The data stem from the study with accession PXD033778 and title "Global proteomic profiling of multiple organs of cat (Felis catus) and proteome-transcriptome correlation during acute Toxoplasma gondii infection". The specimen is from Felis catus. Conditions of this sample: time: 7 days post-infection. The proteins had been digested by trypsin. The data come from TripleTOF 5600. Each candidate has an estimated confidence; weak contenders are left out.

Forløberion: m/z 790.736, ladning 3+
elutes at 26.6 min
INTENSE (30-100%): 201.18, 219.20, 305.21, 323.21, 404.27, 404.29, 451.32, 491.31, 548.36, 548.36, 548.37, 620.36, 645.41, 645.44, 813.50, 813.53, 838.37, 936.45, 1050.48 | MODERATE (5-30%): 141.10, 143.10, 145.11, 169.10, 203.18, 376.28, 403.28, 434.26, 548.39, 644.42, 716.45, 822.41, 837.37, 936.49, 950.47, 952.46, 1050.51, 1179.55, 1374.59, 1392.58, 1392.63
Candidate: [iTRAQ8plex]-VSESDNNEGSSFPAPPK[iTRAQ8plex] (almost certain, 99%)
Modifications: an iTRAQ 8-plex tag on the N-terminus and an iTRAQ 8-plex tag on K17; Elemental formula: C88[13C]14H160N26[15N]2O36; Monoisotopic mass: 2369.1960 Da; Cleavages seen: 11 of 16; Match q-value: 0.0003; Order taken from the database: V1-S2, S4-D5, G9-F12
Labelled peaks:
m/z 141.10: internal PA-CO
m/z 169.10: internal PA
m/z 323.21: y3++
m/z 376.28: a1
m/z 451.32: y1
m/z 491.31: b2
m/z 548.37: y2
m/z 620.36: b3
m/z 645.41: y3
m/z 716.45: y4
m/z 813.53: y5
m/z 822.41: b5
m/z 936.45: b6
m/z 1050.51: b7
m/z 1179.55: b8
m/z 1392.63: b11-H2O